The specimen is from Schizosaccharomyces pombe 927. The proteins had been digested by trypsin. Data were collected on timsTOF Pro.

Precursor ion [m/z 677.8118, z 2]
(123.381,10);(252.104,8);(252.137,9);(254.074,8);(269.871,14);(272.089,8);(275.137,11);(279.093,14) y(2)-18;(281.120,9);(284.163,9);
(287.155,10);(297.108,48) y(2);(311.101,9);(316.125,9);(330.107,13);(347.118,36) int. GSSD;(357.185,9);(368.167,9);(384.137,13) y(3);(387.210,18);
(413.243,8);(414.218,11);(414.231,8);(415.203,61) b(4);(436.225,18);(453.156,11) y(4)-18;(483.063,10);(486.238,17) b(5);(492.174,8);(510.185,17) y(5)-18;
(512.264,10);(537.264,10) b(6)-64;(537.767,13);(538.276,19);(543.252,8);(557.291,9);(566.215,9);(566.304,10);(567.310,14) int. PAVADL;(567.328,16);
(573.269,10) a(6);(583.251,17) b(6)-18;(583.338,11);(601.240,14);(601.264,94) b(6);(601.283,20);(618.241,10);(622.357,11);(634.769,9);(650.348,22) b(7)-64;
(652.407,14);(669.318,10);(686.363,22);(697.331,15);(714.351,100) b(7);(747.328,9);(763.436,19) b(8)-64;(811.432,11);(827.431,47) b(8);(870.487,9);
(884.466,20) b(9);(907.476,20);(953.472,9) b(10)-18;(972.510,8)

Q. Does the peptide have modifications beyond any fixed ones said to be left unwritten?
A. Yes, report oxidation on M1.

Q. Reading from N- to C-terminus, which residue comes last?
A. Tyrosine, i.e. Y.

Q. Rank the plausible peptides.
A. M[+15.9949]PAVADLLGSSDY
Conf.: 99%

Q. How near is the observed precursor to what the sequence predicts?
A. The error is -2.4 ppm, given a calculated m/z of 677.8134.

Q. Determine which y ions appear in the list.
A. y2 and y3.

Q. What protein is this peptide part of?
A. Acyl-coenzyme A diphosphatase fit1 (fit1, Q9HGM4), residues 238 to 250.